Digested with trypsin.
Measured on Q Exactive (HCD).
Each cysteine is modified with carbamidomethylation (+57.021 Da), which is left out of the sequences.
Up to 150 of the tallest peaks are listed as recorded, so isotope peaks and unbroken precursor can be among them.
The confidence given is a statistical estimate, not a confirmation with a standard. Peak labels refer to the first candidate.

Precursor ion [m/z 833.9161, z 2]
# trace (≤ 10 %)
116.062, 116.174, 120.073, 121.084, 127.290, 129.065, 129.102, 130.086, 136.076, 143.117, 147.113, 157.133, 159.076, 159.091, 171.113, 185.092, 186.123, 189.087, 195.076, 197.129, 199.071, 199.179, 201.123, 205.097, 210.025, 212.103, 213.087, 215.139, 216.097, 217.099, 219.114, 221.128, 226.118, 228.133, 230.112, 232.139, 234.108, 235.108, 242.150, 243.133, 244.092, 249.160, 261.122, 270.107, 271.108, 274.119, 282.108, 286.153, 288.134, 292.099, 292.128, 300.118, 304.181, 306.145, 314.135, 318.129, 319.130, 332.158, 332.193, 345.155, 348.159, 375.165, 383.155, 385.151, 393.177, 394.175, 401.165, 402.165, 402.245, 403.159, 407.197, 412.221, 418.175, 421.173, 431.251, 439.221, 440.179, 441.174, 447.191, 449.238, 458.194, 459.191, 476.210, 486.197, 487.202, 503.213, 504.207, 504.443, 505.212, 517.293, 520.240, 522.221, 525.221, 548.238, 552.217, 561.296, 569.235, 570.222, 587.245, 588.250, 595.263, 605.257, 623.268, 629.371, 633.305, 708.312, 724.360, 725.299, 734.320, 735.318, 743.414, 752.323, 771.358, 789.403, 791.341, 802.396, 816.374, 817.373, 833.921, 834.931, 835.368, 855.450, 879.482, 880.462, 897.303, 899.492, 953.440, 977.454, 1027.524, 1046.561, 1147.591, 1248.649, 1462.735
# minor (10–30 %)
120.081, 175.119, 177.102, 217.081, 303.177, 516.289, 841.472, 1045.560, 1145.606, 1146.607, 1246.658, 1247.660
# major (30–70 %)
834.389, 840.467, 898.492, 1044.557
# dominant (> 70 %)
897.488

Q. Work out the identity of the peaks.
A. 175.119 y1 +R; 303.177 y2 +Q; 402.245 y3 +V; 516.289 y4 +N; 629.371 y5 +L; 743.414 y6 +N; 840.467 y7 +P; 897.488 y8 +G; 1044.557 y9 +F; 1145.606 y10 +T; 1246.658 y11 +T; 1462.735 y13 +SE; 205.097 b2 +GF; 292.128 b3 +S; 421.173 b4 +E; 522.221 b5 +T; 623.268 b6 +T; 286.153 y2-NH3; 412.221 y7-NH3++; 880.462 y8-NH3; 1027.524 y9-NH3; 274.119 b3-H2O; 403.159 b4-H2O; 504.207 b5-H2O; 605.257 b6-H2O; 752.323 b7-H2O; 177.102 a2; 393.177 a4; 189.087 internal SE-CO; 199.071 internal SE-H2O; 212.103 internal PN; 217.081 internal SE; 217.099 internal FS-H2O; 228.133 internal NL; 235.108 internal FS; 288.134 internal TFG-H2O; 300.118 internal SET-H2O; 306.145 internal TFG; 318.129 internal SET; 120.081 immonium F; 121.084 immonium F M+1; 304.181 y2 M+1; 319.130 internal SET M+1; 505.212 b5-H2O M+1; 517.293 y4 M+1; 841.472 y7 M+1; 898.492 y8 M+1; 899.492 y8 M+2; 1045.560 y9 M+1; 1046.561 y9 M+2; 1146.607 y10 M+1; 1247.660 y11 M+1

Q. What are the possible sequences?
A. GFSETTFGPNLNVQR - 99%

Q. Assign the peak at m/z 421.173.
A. For m/z 421.173, the assignment is b4: the first 4 residues (GFSE), charge 1+.